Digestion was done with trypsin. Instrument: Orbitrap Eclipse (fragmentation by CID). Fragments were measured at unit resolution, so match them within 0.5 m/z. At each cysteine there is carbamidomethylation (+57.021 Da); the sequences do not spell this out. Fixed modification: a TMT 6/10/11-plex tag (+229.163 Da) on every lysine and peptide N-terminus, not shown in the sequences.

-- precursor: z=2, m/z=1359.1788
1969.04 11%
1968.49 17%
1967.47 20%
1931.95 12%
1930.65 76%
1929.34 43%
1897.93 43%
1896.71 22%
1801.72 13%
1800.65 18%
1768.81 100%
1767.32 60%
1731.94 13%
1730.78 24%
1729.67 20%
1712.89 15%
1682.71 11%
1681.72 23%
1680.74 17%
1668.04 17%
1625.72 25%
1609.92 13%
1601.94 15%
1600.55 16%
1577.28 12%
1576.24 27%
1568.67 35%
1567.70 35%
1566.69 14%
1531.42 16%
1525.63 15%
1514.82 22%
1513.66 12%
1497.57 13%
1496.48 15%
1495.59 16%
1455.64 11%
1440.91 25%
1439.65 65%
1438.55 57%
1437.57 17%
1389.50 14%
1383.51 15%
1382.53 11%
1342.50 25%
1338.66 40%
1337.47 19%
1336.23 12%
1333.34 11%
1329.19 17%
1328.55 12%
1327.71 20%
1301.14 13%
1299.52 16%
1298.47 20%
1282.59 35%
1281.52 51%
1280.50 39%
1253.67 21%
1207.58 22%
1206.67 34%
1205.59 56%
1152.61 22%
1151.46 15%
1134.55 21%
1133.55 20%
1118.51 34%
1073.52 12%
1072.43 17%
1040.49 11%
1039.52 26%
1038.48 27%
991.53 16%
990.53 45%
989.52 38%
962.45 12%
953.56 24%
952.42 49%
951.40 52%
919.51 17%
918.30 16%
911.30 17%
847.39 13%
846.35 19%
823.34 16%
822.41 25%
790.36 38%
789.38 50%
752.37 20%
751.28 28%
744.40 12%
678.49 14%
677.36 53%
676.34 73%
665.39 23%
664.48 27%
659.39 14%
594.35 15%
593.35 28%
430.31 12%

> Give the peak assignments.
676.34 y6, 789.38 y7, 918.30 y8, 989.52 y9, 1118.51 y10, 1205.59 y11, 1437.57 y13, 1566.69 y14, 430.31 b2, 593.35 b3, 664.48 b4, 751.28 b5, 822.41 b6, 951.40 b7, 1038.48 b8, 1151.46 b9, 1280.50 b10, 659.39 y6-NH3, 1133.55 b9-H2O, 823.34 b6 iso1, 1206.67 y11 iso1

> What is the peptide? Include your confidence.
  LSYASAESLETMSEAELPLGFSR - confident

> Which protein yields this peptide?
SRC kinase signaling inhibitor 1 (Srcin1, Q9QWI6), residues 204 to 226.

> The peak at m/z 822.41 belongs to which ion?
The signal at m/z 822.41 is annotated b6: the first 6 residues (LSYASA), charge 1+.

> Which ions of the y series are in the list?
y6, y7, y8, y9, y10, y11, y13 and y14.